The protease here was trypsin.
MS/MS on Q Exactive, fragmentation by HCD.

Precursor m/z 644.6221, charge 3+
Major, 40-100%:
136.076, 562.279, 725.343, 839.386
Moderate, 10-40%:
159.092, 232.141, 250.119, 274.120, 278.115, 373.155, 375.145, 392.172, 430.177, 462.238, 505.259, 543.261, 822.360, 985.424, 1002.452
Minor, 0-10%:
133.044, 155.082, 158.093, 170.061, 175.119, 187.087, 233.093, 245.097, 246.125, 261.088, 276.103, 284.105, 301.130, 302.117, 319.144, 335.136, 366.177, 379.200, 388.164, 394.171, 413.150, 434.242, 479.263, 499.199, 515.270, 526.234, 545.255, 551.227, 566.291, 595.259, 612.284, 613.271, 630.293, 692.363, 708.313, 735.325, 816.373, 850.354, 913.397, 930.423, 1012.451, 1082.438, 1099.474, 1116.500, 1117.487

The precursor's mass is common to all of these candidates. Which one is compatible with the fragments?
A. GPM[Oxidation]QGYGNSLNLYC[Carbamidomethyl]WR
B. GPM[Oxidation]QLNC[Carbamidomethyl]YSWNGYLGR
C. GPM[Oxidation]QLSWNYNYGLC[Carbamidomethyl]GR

Best fit: C

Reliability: 0.99
Fragment ions:
175.119  y(1)
232.141  y(2)
392.172  y(3)
505.259  y(4)
562.279  y(5)
725.343  y(6)
839.386  y(7)
1002.452  y(8)
1116.500  y(9)
155.082  b(2)
302.117  b(3)
430.177  b(4)
543.261  b(5)
630.293  b(6)
816.373  b(7)
930.423  b(8)
158.093  y(1)-NH3
375.145  y(3)-NH3
545.255  y(5)-NH3
708.313  y(6)-NH3
822.360  y(7)-NH3
985.424  y(8)-NH3
1099.474  y(9)-NH3
284.105  b(3)-H2O
366.177  b(4)-CH4SO
413.150  b(4)-NH3
479.263  b(5)-CH4SO
526.234  b(5)-NH3
566.291  b(6)-CH4SO
612.284  b(6)-H2O
613.271  b(6)-NH3
913.397  b(8)-NH3
274.120  a(3)
515.270  a(5)
245.097  internal-PM[Oxidation]
250.119  internal-NY-CO
276.103  internal-M[Oxidation]Q
278.115  internal-NY
301.130  internal-WN
335.136  internal-NYG
373.155  internal-PM[Oxidation]Q
388.164  internal-SWN
551.227  internal-SWNY
133.044  Imm-C(cam)
136.076  Imm-Y
159.092  Imm-W